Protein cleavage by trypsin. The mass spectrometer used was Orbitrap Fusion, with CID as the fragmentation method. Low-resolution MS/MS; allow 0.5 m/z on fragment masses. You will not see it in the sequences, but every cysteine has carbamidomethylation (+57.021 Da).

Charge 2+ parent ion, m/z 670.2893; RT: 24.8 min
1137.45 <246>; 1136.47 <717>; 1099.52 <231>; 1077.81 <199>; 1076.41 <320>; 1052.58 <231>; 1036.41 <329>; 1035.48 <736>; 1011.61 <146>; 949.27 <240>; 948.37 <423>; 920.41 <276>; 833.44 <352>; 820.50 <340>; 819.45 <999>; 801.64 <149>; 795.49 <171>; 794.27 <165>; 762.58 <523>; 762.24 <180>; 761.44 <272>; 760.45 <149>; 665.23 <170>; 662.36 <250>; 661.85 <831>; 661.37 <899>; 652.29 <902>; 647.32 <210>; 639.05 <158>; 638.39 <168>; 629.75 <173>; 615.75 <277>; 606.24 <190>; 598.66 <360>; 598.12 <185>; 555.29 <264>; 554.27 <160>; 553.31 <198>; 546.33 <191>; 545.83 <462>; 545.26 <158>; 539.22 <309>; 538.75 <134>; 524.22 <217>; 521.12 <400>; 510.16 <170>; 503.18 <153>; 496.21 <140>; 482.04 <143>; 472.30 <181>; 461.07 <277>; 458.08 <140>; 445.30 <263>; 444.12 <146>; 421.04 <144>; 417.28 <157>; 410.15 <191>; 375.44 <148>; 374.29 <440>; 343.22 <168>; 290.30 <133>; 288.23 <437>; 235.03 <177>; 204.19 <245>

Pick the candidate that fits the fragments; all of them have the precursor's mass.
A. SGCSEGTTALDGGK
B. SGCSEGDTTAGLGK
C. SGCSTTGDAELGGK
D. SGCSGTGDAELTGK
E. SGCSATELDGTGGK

Select B (SGCSEGDTTAGLGK). Matched b and y ions: 10 for A, 14 for B, 7 for C, 5 for D and 6 for E.

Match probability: 99%
Fragment matches: y2 204.19, y4 374.29, y5 445.30, y6 546.33, y7 647.32, y8 762.58, y9 819.45, y11 1035.48, y12^2 598.66, b5 521.12, b8 794.27, b12 1136.47, b5-18 503.18, a7 665.23, y10 or b10-18 948.37, precursor-18^2 661.37, y4 13C 375.44, y9 13C 820.50, y11 13C 1036.41, b12 13C 1137.45